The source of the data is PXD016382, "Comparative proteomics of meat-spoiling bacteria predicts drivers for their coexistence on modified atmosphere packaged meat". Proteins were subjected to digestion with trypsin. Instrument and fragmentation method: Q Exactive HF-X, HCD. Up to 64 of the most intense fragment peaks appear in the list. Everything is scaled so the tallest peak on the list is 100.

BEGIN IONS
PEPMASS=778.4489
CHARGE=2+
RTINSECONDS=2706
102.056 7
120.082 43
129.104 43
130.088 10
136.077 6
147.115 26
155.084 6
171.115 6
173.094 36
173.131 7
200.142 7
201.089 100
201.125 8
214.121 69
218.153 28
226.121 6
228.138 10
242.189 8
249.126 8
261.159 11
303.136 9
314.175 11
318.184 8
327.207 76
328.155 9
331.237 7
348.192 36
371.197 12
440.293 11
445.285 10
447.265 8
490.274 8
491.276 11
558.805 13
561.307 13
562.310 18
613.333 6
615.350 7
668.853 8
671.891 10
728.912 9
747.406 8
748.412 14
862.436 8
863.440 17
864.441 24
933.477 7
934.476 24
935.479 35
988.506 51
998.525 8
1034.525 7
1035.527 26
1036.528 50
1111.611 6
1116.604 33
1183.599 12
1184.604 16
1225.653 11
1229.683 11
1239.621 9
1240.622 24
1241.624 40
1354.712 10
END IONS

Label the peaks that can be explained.
147.115 (y1), 218.153 (y2), 331.237 (y3), 445.285 (y4), 988.506 (y9), 1116.604 (y10), 558.805 (y10++), 1229.683 (y11), 615.350 (y11++), 671.891 (y12++), 728.912 (y13++), 214.121 (b2), 327.207 (b3), 440.293 (b4), 998.525 (b9), 1111.611 (b10), 1225.653 (b11), 613.333 (b11++), 129.104 (y1-H2O), 130.088 (y1-NH3), 200.142 (y2-H2O), 201.125 (y2-NH3), 102.056 (E immonium)

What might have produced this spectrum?
- VNLLKGDEEINIAK, probability 0.99

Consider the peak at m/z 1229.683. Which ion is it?
What appears at m/z 1229.683 is y11, namely the last 11 residues (LKGDEEINIAK), charge 1+.

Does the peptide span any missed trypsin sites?
1, on the C-terminal side of K5.